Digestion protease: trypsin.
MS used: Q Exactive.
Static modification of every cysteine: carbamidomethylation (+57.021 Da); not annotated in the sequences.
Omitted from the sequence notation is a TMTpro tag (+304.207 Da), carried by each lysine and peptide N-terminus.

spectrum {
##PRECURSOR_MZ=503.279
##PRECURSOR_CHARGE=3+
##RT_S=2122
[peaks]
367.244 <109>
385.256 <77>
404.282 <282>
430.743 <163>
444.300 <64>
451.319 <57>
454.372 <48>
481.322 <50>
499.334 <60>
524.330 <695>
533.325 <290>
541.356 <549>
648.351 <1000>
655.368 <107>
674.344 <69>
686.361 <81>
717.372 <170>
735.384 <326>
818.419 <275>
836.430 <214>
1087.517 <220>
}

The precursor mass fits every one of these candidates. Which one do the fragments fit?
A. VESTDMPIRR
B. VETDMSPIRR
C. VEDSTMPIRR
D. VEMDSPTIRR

Answer: C (VEDSTMPIRR).

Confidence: 99%
Peak assignments: 367.24 (PIR internal); 404.28 (b1+); 430.74 (y7++); 444.30 (y3+); 524.33 (y4-NH3+); 533.33 (b2+); 541.36 (y4+); 648.35 (b3+); 655.37 (y5-NH3+); 717.37 (b4-H2O+); 735.38 (b4+); 818.42 (b5-H2O+); 836.43 (b5+); 1087.52 (y9-NH3+)